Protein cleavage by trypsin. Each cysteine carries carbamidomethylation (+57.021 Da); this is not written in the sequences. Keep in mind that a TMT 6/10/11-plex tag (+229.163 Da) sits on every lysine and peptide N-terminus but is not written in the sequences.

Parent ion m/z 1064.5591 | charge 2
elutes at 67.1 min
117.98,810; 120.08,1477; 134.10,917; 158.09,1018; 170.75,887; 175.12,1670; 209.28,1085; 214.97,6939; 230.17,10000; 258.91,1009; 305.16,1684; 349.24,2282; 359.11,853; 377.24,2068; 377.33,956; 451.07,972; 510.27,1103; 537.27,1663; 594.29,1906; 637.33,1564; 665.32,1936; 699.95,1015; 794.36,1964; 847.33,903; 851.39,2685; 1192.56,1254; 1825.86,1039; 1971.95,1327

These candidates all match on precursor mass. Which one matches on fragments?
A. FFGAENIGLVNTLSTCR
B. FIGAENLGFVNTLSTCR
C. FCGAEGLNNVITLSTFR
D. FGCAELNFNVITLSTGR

Best fit: C

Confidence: very strong, 99%
Identified fragments:
cleaved tag 230.17
b6 851.39
a1 349.24
b1 377.24
b5 794.36
b4 665.32
b3 594.29
y2-NH3 305.16
y1 175.12
b2 537.27
a4 637.33
Imm-F 120.08
b9 1192.56
y4 510.27
y1-NH3 158.09